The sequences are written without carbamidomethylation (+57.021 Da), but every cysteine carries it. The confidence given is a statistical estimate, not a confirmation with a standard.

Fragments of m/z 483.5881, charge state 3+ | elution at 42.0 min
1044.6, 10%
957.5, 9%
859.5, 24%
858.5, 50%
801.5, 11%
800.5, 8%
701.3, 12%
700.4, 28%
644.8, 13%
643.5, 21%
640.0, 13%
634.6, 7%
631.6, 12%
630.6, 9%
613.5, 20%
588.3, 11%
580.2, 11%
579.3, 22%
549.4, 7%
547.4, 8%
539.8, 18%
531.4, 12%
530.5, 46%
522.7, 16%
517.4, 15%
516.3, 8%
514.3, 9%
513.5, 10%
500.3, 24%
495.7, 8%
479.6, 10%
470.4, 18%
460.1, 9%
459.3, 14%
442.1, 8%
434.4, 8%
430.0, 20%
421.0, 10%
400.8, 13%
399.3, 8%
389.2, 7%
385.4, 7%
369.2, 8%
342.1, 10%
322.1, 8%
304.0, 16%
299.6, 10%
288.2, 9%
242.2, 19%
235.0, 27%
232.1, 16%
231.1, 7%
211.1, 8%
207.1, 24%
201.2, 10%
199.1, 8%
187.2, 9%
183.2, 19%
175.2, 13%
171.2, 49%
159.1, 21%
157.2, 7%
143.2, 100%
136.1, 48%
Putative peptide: GLAYSVGTSLTSHR
Estimated probability: 0.99
Modifications: none
Elemental formula: C62H101N19O21
Calculated mass: 1447.7419 Da
Intensity explained: 48%
Backbone bonds with an ion: 11 of 13
Precursor neutral mass: 1447.742 Da
Residues the ladder does not order: G1-L2, S12-H13
Ions assigned:
ion	m/z
Imm-Y	136.1
a2	143.2
b2	171.2
y1	175.2
b3	242.2
y3	399.3
y8++	430.0
y9-H2O++	470.4
y9++	479.6
y4	500.3
y10++	522.7
y5	613.5
y12++	640.0
y6	700.4
y6 M+1	701.3
y7	801.5
y8	858.5
y8 M+1	859.5
y9	957.5
y10	1044.6

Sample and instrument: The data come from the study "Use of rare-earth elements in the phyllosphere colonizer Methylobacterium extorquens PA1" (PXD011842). Organism(s): Methylorubrum extorquens PA1. The sample: strain: PA1; material: bacterial cells. The proteins had been digested by trypsin. The instrument in this experiment was Orbitrap Fusion; ions were fragmented by HCD. Fragment tolerance: 0.5 m/z.